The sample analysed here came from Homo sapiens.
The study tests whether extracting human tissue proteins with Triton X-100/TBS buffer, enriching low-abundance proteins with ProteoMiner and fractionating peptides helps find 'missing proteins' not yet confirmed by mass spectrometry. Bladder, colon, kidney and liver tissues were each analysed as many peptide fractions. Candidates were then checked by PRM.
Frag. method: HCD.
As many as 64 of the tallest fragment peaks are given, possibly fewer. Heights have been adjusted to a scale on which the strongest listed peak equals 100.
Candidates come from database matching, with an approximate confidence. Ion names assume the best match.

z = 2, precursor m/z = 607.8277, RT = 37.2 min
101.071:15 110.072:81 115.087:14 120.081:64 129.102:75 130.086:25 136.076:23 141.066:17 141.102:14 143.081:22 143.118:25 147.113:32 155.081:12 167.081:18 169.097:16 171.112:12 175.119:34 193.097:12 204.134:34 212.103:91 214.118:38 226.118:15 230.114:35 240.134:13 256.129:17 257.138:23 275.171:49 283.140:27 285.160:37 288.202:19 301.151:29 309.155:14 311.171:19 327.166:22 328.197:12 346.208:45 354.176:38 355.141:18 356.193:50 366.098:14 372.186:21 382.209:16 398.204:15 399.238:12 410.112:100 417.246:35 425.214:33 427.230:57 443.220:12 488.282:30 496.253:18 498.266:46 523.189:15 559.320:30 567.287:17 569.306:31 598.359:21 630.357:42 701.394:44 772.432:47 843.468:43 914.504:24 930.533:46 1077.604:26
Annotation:
mz,ion
147.113,y1 +K
346.208,y3 +QA
417.246,y4 +A
488.282,y5 +A
559.320,y6 +A
630.357,y7 +A
701.394,y8 +A
772.432,y9 +A
843.468,y10 +A
914.504,y11 +A
143.081,b2 +AA
230.114,b3 +S
301.151,b4 +A
372.186,b5 +A
129.102,y1-H2O
130.086,y1-NH3
328.197,y3-H2O
399.238,y4-H2O
212.103,b3-H2O
283.140,b4-H2O
354.176,b5-H2O
425.214,b6-H2O
496.253,b7-H2O
567.287,b8-H2O
115.087,a2
214.118,int. AAA
101.071,imm Q
Potential peptides:
- AASAAAAAAAAAQAK, secure, 99%
Mods: none
Molecular formula: C50H87N17O18
Monoisotopic mass: 1213.6415 Da
Mass error: -0.5 ppm
Bond coverage: 12 of 14
Source protein: Forkhead box protein D3 (FOXD3, Q9UJU5)
Position in protein: 460-474